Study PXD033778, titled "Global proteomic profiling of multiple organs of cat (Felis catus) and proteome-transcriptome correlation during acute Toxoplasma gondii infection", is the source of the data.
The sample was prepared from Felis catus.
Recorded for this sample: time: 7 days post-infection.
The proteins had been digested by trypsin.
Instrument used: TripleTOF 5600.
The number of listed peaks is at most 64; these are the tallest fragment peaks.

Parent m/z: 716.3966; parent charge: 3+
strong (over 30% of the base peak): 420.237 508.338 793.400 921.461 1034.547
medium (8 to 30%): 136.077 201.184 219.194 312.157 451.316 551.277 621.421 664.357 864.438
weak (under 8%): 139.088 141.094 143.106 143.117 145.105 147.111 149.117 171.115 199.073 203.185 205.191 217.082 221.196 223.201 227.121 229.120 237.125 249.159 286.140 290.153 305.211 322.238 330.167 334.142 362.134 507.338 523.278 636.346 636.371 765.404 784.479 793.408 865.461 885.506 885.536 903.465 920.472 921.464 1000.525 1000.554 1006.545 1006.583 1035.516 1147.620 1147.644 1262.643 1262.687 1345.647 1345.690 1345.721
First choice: (itraq8)-DMLEAGILDTYLGK(itraq8)
Assignment confidence: confident
Modified residues: an iTRAQ 8-plex tag on the N-terminus and an iTRAQ 8-plex tag on K14
Formula: C82[13C]14H159N21[15N]2O29S
Order taken from the database: none
Assigned peaks: y2 at 508.338 | b7 at 1034.547 | b1 at 420.237 | y3 at 621.421 | b3 at 664.357 | b2 at 551.277 | immonium Y at 136.077 | b5 at 864.438 | y1 at 451.316 | int LDT-H2O at 312.157 | a7 at 1006.545 | y4 at 784.479 | a3 at 636.371 | a2 at 523.278 | int DT at 217.082 | y6 at 1000.554 | whole tag at 305.211 | a4 at 765.404 | b6 at 921.464 | b9 at 1262.643 | b4 at 793.408 | int LDT at 330.167 | b8 at 1147.644 | y5 at 885.536 | b6-H2O at 903.465 | b10-H2O at 1345.690